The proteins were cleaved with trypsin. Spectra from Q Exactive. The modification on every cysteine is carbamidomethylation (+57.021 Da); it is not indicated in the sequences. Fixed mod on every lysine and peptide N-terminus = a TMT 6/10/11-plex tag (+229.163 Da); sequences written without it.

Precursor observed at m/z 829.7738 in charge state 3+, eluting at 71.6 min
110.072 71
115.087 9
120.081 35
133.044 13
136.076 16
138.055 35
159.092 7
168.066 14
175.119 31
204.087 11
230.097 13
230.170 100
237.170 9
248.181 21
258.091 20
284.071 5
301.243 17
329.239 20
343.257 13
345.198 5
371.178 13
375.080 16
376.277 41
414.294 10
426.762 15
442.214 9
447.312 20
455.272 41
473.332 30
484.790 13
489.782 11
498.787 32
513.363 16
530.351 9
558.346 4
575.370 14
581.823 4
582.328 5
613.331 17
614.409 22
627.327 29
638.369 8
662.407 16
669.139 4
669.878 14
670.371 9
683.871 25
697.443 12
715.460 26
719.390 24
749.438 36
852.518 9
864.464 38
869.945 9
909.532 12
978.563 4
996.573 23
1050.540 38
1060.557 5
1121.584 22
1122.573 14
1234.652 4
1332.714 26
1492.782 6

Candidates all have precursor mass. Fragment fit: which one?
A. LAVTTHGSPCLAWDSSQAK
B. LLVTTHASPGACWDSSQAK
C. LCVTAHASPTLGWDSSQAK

A = LAVTTHGSPCLAWDSSQAK. b and y ion matches: 24 for A, 10 for B and 10 for C.

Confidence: 0.99
Ion assignments:
110.072 imm(H)
133.044 imm(C(cam))
159.092 imm(W)
230.097 internal-PC-28
230.170 whole tag
258.091 internal-PC
343.257 b1
371.178 internal-PCL
376.277 y1
414.294 b2
426.762 b6(2+)
442.214 internal-PCLA
447.312 y2
455.272 b7(2+)
489.782 b8-18(2+)
498.787 b8(2+)
513.363 b3
558.346 y3-17
575.370 y3
614.409 b4
627.327 b10(2+)
662.407 y4
683.871 b11(2+)
697.443 b5-18
715.460 b5
719.390 b12(2+)
749.438 y5
852.518 b6
864.464 y6
869.945 b14(2+)
909.532 b7
978.563 b8-18
996.573 b8
1050.540 y7
1121.584 y8
1234.652 y9